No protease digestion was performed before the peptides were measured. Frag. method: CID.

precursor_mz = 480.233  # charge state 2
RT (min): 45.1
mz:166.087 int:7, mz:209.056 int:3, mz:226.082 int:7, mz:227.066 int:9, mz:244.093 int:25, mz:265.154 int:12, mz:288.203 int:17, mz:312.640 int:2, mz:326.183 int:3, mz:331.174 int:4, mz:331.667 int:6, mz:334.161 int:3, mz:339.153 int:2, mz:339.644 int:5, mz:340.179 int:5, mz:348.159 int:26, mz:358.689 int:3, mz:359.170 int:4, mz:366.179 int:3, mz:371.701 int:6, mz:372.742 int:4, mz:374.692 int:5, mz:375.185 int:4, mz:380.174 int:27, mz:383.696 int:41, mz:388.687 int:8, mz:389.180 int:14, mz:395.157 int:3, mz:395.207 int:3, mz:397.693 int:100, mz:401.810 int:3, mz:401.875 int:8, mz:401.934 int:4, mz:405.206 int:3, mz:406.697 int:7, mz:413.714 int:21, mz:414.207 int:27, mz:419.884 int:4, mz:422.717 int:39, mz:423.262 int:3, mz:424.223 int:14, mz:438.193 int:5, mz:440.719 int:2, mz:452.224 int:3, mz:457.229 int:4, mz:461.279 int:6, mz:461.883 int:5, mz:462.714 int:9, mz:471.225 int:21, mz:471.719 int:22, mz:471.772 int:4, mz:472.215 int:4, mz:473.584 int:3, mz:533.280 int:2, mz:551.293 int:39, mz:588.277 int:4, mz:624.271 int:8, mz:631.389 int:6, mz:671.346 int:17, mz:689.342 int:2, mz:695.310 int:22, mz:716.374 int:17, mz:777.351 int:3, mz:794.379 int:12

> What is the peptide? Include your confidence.
DQKDHAVF, probability 0.99

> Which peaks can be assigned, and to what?
166.087 [y_1], 265.154 [y_2], 588.277 [y_5], 716.374 [y_6], 358.689 [y_6^2+], 422.717 [y_7^2+], 244.093 [b_2], 624.271 [b_5], 312.640 [b_5^2+], 695.310 [b_6], 348.159 [b_6^2+], 794.379 [b_7], 397.693 [b_7^2+], 413.714 [y_7-H2O^2+], 414.207 [y_7-NH3^2+], 226.082 [b_2-H2O], 227.066 [b_2-NH3], 339.153 [b_6-H2O^2+], 339.644 [b_6-NH3^2+], 777.351 [b_7-NH3], 388.687 [b_7-H2O^2+], 389.180 [b_7-NH3^2+], 471.225 [p-H2O^2+], 471.719 [p-NH3^2+], 452.224 [internal-KDHA]